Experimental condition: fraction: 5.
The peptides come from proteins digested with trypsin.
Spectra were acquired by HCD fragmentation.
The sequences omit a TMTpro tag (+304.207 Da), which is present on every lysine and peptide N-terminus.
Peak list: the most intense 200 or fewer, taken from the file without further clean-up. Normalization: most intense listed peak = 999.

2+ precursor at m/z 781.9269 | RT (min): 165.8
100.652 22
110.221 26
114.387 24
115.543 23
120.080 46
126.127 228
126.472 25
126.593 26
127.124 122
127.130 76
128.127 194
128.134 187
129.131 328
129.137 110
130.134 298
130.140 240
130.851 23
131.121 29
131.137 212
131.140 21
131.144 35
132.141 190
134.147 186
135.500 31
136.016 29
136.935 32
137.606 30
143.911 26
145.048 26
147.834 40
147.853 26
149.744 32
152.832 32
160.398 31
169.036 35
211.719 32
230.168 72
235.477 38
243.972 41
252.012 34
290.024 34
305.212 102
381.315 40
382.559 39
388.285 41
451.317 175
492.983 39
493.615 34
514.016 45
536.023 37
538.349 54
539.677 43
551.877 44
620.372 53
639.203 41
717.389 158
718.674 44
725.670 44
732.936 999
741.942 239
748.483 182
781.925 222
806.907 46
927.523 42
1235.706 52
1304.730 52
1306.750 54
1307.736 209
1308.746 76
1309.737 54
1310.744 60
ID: unknown
Precursor neutral mass: 1561.839 Da